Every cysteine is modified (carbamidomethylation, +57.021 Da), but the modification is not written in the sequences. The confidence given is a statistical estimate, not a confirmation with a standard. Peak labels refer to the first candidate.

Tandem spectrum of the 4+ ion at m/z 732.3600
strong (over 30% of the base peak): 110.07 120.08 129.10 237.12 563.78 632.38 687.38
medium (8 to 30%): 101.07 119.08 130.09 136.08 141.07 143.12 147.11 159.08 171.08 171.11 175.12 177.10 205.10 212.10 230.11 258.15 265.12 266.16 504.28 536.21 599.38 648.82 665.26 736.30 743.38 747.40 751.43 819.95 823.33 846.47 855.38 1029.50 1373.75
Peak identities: 175.12 (y1 +R), 504.28 (y4 +TVE), 632.38 (y5 +K), 747.40 (y6 +D), 846.47 (y7 +V), 1373.75 (y12), 687.38 (y12 2+), 751.43 (y13 2+ +K), 819.95 (y14 2+ +H), 743.38 (y19 3+), 205.10 (b2 +FG), 177.10 (a2), 141.07 (internal-GT-H2O), 159.08 (internal-GT), 212.10 (internal-TQ-H2O), 230.11 (internal-TQ), 237.12 (internal-TY-CO), 265.12 (internal-TY), 266.16 (internal-HK), 101.07 (immonium Q), 110.07 (immonium H), 120.08 (immonium F), 136.08 (immonium Y)
Sequence: FGTQTYTCNVDHKPSNTKVDKTVER selected as M+1
Confidence in the match: 90%
Chemical formula: C124H197N37O43S
Backbone bonds with an ion: 10 of 24
Measured neutral mass: 2925.411 Da (M+1 peak)
Residues whose order the peaks leave open: F1-G2, T3-Y6, T7-D11, P14-K18, T22-E24

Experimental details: The specimen is from Homo sapiens. Cell culture supernatant of untreated PBMCs; proteins digested and analysed by shotgun LC-MS/MS on a Q Exactive. Sample conditions: material: peripheral blood mononuclear cell culture supernatant; treatment: untreated control; extract: secreted proteins; method: Q Exactive shotgun proteomics. Fragmentation: HCD.